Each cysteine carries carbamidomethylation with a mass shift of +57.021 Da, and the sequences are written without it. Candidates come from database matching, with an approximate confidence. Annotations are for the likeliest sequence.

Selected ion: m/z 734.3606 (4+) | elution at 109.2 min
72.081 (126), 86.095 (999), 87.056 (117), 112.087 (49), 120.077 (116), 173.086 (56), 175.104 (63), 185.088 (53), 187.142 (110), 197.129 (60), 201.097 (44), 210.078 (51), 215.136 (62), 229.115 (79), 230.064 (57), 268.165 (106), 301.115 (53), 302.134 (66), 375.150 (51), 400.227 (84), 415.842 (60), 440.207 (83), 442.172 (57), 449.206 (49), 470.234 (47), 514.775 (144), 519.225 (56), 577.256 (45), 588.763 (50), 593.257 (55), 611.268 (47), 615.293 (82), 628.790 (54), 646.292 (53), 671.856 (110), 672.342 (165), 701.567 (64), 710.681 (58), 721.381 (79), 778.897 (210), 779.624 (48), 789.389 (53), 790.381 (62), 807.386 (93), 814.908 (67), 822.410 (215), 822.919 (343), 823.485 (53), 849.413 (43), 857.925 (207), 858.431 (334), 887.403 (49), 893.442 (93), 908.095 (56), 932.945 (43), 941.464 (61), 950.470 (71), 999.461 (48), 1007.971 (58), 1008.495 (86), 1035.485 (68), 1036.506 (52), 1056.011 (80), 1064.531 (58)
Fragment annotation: 400.227 is y6++; 671.856 is y11++; 721.381 is y12++ +V; 778.897 is y13++ +D; 822.410 is y14++ +S; 857.925 is y15++ +A; 893.442 is y16++ +A; 950.470 is y17++ +N; 1007.971 is y18++ +D; 1064.531 is y19++ +L; 215.136 is b2 +IT; 807.386 is b8; 1035.485 is b10 +LD; 849.413 is y15-NH3++; 941.464 is y17-H2O++; 999.461 is y18-NH3++; 1056.011 is y19-NH3++; 197.129 is b2-H2O; 268.165 is b3-H2O; 789.389 is b8-H2O; 187.142 is a2; 229.115 is int(LD); 301.115 is int(DNA); 302.134 is int(TAE); 375.150 is int(EGTS); 72.081 is imm(V); 86.095 is imm(L/I); 87.056 is imm(N); 112.087 is imm(R-NH3); 822.919 is y14++ iso1; 858.431 is y15++ iso1
Candidate: ITAEGTSFLDNAASDVLSDLDRPELER
Probability correct: 0.90
Molecular formula: C124H200N34O48
Calculated mass: 2933.4254 Da
Error: -4.1 ppm
Intensity explained: 66%
Species: Haloferax mediterranei
Precursor neutral mass: 2933.413 Da

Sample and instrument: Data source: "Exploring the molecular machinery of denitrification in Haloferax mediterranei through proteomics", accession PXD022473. Material from Haloferax mediterranei ATCC 33500 was analysed. Experimental condition: strain: R-4 (ATCC 33500); material: membrane fraction (detergent micelles); genotype: wild type; treatment: anaerobic with 50 mM nitrate (denitrifying); time: 6 days anaerobic incubation; medium: 20% salt water with 0.5% yeast extract; extract: Triton X-100 solubilised membrane proteins; method: reversed-phase peptide LC, positive ESI QTOF, Auto MS/MS. Digested with trypsin. Acquired with CID fragmentation.